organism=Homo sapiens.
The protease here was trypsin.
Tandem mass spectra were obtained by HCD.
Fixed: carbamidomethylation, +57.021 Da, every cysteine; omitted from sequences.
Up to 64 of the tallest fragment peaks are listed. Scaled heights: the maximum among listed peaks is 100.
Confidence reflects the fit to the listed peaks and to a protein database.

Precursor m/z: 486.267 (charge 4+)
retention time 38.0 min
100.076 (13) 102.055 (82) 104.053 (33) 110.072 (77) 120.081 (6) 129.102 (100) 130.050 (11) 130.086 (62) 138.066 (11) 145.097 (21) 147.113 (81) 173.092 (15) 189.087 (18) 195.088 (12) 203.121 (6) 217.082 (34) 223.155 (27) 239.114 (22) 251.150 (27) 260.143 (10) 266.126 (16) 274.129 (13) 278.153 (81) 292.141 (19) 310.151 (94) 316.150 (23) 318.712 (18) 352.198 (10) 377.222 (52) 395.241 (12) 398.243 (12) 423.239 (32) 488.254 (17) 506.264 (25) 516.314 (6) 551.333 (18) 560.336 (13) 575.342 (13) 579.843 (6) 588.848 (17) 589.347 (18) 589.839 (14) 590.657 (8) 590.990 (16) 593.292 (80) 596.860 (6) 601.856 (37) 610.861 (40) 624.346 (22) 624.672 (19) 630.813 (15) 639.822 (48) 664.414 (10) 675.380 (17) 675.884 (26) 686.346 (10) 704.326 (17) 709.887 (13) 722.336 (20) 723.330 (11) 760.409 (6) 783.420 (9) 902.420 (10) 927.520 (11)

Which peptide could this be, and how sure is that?
- ATHIKLPRTTTESEVMK | confident

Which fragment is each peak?
| m/z | ion |
|---|---|
| 102.055 | imm(E) |
| 104.053 | imm(M) |
| 110.072 | imm(H) |
| 129.102 | y1-H2O |
| 130.086 | y1-NH3 |
| 145.097 | a2 |
| 147.113 | y1 |
| 173.092 | b2 |
| 189.087 | internal ES-CO |
| 217.082 | internal ES |
| 223.155 | internal HI-CO |
| 239.114 | internal TH |
| 251.150 | internal HI |
| 260.143 | y2-H2O |
| 278.153 | y2 |
| 292.141 | b3-H2O |
| 310.151 | b3 |
| 316.150 | internal SEV |
| 352.198 | internal THI |
| 377.222 | y3 |
| 395.241 | a4 |
| 423.239 | b4 |
| 488.254 | y4-H2O |
| 506.264 | y4 |
| 551.333 | b5 |
| 560.336 | b10²⁺ |
| 590.657 | y15³⁺ |
| 590.990 | y15³⁺ M+1 |
| 593.292 | y5 |
| 601.856 | b11-H2O²⁺ |
| 610.861 | b11²⁺ |
| 624.346 | y16³⁺ |
| 630.813 | y11-H2O²⁺ |
| 639.822 | y11²⁺ |
| 664.414 | b6 |
| 675.380 | b12²⁺ |
| 675.884 | b12²⁺ M+1 |
| 686.346 | internal PRTTTE |
| 704.326 | y6-H2O |
| 709.887 | b13-H2O²⁺ |
| 722.336 | y6 |
| 760.409 | y13²⁺ |
| 783.420 | b14²⁺ |

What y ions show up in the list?
y1, y2, y3, y4, y5, y6, y11, y13, y15 and y16.

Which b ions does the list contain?
b2, b3, b4, b5, b6, b10, b11, b12 and b14.

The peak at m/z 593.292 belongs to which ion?
m/z 593.292 is y5: the last 5 residues (SEVMK), charge 1+.

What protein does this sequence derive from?
C-1-tetrahydrofolate synthase, cytoplasmic (MTHFD1, P11586), residues 67 to 83.